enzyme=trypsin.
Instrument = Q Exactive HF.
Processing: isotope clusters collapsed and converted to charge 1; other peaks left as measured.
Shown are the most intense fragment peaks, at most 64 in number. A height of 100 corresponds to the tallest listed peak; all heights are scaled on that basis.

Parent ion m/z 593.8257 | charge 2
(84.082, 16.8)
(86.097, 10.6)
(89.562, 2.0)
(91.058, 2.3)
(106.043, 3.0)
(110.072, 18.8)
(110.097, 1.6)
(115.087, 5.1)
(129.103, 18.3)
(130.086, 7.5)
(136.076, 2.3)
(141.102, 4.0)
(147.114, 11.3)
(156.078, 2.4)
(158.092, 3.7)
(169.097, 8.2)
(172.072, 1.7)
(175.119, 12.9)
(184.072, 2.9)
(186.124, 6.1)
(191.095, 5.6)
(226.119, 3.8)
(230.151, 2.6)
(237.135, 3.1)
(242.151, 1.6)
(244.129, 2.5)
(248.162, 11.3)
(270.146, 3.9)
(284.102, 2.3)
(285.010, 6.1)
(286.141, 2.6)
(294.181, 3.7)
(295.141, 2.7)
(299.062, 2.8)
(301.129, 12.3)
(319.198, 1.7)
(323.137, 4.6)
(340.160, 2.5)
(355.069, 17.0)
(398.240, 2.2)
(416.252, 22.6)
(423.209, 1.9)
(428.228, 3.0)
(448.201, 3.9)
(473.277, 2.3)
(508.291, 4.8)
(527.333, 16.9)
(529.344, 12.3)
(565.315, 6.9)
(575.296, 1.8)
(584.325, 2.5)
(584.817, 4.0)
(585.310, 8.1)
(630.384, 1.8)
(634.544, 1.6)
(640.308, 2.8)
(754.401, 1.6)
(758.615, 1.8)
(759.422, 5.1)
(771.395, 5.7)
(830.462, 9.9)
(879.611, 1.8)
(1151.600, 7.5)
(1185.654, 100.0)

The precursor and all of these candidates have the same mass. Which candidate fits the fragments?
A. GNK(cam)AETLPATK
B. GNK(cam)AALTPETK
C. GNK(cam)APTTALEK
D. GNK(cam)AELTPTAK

A
Tally of matched b and y ions: 13 for A, 9 for B, 7 for C and 11 for D.

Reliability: 0.90
Peak annotations: 84.082 -> imm(K-NH3), 86.097 -> imm(L/I), 129.103 -> y1-H2O, 130.086 -> y1-NH3, 147.114 -> y1, 172.072 -> b2, 230.151 -> y2-H2O, 248.162 -> y2, 270.146 -> int. PAT, 319.198 -> y3, 340.160 -> b3-NH3, 398.240 -> y4-H2O, 416.252 -> y4, 428.228 -> b4, 508.291 -> y9++, 529.344 -> y5, 565.315 -> y10++, 584.817 -> precursor-H2O++, 585.310 -> precursor-NH3++, 630.384 -> y6, 640.308 -> b6-H2O, 759.422 -> y7, 771.395 -> b7, 830.462 -> y8